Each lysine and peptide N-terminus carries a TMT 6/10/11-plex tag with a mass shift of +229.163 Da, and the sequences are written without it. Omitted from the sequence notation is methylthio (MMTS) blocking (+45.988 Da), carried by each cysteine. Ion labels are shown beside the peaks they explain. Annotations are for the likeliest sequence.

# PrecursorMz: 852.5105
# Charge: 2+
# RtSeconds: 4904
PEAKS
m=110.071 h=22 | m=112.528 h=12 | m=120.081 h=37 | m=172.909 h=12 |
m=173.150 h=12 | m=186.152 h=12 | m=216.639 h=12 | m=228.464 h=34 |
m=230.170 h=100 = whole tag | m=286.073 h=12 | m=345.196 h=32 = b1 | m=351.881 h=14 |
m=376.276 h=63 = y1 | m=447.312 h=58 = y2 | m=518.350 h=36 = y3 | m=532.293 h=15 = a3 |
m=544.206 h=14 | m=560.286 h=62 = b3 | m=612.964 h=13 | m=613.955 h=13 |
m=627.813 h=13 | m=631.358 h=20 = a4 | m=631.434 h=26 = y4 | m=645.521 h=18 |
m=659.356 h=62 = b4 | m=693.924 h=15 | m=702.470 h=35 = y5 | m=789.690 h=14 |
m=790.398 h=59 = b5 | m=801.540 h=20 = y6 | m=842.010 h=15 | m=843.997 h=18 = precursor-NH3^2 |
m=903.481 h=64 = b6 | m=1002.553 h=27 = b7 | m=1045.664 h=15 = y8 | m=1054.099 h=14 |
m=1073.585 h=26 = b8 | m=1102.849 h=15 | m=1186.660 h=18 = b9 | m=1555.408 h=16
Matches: {"DTNVMLVALAAK": "99%"}
Cleavages seen: 10 of 11 | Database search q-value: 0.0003 | Protein match: Cytoskeleton-associated protein 5 (CKAP5, G1TB71) | Order not fixed by the main ion series: T2-N3

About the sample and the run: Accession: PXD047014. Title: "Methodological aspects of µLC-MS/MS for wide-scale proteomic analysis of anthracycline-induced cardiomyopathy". The sample was prepared from Oryctolagus cuniculus. Recorded for this sample: strain: New Zealand White; material: left ventricular myocardium; tmt channels: daunorubicin-treated and saline control, 3 animals each. Proteolytic enzyme: trypsin. Spectra from Q Exactive, fragmentation method HCD.